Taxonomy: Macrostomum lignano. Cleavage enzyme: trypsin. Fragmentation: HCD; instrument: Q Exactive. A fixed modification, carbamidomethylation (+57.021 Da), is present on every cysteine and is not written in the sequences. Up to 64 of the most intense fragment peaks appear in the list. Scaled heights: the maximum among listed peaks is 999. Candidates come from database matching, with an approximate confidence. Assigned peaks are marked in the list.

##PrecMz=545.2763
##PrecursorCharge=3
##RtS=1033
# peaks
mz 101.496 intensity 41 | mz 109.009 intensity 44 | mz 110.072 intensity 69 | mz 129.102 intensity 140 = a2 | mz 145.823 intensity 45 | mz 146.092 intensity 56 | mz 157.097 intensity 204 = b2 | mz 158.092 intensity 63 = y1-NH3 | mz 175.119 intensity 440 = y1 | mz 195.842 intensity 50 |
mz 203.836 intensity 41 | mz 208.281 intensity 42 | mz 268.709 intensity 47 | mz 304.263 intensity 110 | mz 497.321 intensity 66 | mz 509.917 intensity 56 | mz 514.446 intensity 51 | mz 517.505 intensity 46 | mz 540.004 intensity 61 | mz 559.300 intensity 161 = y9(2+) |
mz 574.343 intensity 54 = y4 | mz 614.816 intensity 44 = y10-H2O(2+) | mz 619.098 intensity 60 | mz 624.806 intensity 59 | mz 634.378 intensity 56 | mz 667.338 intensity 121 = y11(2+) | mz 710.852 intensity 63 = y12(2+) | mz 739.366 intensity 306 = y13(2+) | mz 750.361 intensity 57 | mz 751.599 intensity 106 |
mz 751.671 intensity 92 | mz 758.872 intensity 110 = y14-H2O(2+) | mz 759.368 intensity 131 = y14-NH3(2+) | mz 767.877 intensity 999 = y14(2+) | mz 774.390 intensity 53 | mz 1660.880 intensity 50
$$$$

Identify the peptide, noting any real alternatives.
VGGSSEVEVSEKRDR, probability 99%

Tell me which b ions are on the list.
b2.